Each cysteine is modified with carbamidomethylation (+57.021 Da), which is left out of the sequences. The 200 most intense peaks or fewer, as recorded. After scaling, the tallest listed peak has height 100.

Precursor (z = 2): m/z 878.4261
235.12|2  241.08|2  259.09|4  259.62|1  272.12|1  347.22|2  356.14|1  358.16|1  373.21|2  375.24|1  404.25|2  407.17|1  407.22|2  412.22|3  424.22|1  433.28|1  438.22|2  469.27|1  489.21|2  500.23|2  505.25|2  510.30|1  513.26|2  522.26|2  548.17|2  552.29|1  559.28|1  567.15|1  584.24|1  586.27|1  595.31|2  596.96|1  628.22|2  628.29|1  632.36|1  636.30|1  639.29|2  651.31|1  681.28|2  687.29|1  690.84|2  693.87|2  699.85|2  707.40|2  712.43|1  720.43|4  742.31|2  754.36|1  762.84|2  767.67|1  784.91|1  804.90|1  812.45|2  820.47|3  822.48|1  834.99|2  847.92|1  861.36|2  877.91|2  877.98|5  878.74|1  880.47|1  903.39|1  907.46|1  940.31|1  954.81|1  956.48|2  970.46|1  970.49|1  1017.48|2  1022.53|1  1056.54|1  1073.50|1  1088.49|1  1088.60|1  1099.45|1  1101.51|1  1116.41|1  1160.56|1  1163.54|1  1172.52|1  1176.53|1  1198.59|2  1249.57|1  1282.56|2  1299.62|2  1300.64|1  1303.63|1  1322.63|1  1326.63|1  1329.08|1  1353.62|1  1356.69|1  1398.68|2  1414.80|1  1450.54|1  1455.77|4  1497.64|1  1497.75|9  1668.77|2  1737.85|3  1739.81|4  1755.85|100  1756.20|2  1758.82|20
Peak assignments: b2-H2O+ = 241.08, b2+ = 259.09, y4+ = 404.25, y12-H2O++ = 690.84, y12++ = 699.85, y14-H2O++ = 804.90, y8+ = 970.46, y11+ = 1299.62, y12+ = 1398.68, y13+ = 1497.75
Putative IDs:
  EEVVTVETWQEGSLK plus a sodium ion in place of a proton (+21.982 Da), site not determined, possible
Neutral mass: 1754.838 Da

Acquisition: The biological material was derived from Homo sapiens. Tissue ground in liquid nitrogen, lysed in Triton X-100 buffer with protease inhibitors, acetone precipitated, trypsin digested, reduced and alkylated, desalted on Strata X SPE; Khib peptide enrichment for the modification analysis; timsTOF Pro LC-MS/MS. Digested with trypsin. For these measurements the instrument was timsTOF Pro. Note that fragments of known charge are reported as if singly charged.